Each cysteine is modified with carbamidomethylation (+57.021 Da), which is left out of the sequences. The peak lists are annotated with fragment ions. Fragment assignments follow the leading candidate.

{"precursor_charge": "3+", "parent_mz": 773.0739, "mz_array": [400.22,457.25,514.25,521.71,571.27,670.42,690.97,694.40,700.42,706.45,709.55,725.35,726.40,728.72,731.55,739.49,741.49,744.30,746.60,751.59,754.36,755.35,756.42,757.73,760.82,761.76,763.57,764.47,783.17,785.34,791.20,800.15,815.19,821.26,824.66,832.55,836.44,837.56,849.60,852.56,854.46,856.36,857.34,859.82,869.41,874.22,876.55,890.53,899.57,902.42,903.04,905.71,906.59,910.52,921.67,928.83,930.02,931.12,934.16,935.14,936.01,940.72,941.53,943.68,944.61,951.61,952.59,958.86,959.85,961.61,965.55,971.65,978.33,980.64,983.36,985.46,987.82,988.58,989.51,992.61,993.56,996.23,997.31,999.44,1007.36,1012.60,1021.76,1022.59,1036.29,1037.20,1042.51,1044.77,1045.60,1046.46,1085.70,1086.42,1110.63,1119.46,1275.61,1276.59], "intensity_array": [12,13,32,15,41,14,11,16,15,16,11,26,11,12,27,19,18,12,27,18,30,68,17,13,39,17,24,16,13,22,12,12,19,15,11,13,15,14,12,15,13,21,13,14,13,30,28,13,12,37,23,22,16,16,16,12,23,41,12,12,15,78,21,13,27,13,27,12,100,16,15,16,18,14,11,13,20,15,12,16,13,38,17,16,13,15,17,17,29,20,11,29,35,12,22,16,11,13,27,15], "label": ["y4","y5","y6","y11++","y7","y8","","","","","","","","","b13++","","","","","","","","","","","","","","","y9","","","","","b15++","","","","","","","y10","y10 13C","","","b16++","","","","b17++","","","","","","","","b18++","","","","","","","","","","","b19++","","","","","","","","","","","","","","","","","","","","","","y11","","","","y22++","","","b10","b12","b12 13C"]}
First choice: FSGNFLINLLGVWADVGGGGPAR (prob. 90%)
Error: -0.7 ppm

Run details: Origin (species): Magallana gigas. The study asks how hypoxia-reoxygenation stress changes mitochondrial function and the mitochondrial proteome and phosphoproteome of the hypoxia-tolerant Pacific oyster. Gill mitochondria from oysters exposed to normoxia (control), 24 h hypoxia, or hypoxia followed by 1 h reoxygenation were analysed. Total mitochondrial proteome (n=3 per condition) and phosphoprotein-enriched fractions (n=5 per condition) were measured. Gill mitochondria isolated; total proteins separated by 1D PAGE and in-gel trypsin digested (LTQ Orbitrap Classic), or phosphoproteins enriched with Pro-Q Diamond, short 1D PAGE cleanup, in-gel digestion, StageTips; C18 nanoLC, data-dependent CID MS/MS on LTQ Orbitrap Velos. The sample: material: gill mitochondria; extract: phosphoprotein-enriched mitochondrial proteins. Protein cleavage by trypsin. Fragments were measured at unit resolution, so match them within 0.5 m/z.